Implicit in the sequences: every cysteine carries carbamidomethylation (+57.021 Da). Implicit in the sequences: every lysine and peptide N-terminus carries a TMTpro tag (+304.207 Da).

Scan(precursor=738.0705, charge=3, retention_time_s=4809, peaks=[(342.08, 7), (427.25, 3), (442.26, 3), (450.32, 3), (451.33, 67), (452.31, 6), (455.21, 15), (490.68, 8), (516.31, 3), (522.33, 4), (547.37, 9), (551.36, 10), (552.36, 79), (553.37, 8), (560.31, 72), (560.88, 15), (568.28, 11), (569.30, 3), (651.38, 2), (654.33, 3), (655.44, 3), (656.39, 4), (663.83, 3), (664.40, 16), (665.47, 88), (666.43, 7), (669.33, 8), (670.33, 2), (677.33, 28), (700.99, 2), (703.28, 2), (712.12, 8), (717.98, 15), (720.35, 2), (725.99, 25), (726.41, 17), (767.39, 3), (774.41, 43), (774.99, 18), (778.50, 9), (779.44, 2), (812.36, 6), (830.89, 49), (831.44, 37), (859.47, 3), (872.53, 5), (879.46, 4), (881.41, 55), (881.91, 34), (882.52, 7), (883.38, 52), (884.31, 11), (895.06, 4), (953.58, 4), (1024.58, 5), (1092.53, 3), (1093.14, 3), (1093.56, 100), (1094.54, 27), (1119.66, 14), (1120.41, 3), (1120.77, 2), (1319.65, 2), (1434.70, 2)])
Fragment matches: y1 +K at 451.33; y2 +T at 552.36; y3 +I at 665.47; y4 +I at 778.50; y7 +PDE at 1119.66; y7^2 at 560.31; y10^2 +API at 700.99; b4 at 812.36; b5 +A at 883.38; b6^2 +P at 490.68; b7 +I at 1093.56; b7^2 at 547.37; b10 +PDE at 1434.70; b10^2 at 717.98; b11^2 +I at 774.41; b12^2 +I at 830.89; b13^2 +T at 881.41; y7-H2O^2 at 551.36; y9-H2O^2 at 656.39; b2-H2O at 516.31; b13-H2O^2 at 872.53; y1 isotope at 452.31; y2 isotope at 553.37; y3 isotope at 666.43; y4 isotope at 779.44; b5 isotope at 884.31; b7 isotope at 1094.54
Best match: DNDYAPIPDEIITK, 99%
Mods: only the fixed ones; Elemental formula: C87[13C]14H160N18[15N]4O32; Theoretical neutral mass: 2211.1920 Da; Error: -1.1 ppm; Cleavages seen: 8 of 13; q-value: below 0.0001; Protein match: Phosphate-binding protein (KY5_3809, A0A291QBG6); Protein's organism: Streptomyces formicae; Order not fixed by the main ion series: D1-Y4, P8-E10

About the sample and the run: The sample comes from Streptomyces formicae. enzyme=trypsin. Setup: Orbitrap Eclipse, CID. MS2 resolution: low (0.5 m/z tolerance).